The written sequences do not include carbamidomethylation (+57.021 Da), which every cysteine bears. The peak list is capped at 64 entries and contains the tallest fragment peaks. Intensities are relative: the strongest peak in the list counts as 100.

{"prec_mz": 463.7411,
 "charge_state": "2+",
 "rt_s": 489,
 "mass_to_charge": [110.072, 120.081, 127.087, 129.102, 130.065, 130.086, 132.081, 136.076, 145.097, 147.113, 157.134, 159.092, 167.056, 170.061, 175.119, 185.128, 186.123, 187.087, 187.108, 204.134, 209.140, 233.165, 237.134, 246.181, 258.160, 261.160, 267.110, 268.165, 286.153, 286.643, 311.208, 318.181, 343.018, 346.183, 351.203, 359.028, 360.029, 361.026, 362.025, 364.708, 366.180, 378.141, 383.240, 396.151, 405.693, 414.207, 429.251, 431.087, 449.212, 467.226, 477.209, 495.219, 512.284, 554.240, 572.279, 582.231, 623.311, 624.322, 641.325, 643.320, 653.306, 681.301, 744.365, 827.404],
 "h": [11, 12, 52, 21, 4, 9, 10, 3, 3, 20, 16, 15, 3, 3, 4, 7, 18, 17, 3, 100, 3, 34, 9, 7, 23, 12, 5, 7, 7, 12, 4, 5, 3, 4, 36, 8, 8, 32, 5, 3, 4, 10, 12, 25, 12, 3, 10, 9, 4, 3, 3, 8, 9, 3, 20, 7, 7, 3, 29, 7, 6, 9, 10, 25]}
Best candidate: VWEEHVK - 99%
Molecular formula: C43H63N11O12
Theoretical neutral mass: 925.4658 Da
Mass error: +2.0 ppm
Matched intensity: 35%
Taxon: Chlamydomonas reinhardtii
Measured neutral mass: 925.468 Da
Ions assigned: 147.11 (y1+), 246.18 (y2+), 383.24 (y3+), 512.28 (y4+), 641.33 (y5+), 827.40 (y6+), 414.21 (y6++), 286.15 (b2+), 681.30 (b5+), 129.10 (y1-H2O+), 130.09 (y1-NH3+), 623.31 (y5-H2O+), 405.69 (y6-NH3++), 258.16 (a2+), 653.31 (a5+), 366.18 (internal EHV), 378.14 (internal EEH-H2O), 396.15 (internal EEH), 495.22 (internal EEHV), 582.23 (internal WEEH), 110.07 (immonium H), 159.09 (immonium W)

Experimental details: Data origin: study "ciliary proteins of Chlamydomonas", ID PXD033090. Organism: Chlamydomonas reinhardtii. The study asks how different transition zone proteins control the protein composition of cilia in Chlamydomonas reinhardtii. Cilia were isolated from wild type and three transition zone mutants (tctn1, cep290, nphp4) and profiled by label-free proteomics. Recorded for this sample: strain: 21gr (CC-1690, mt+); genotype: wild type; material: cilia. Enzyme: trypsin. Mass spectrometer Q Exactive HF, fragmentation HCD.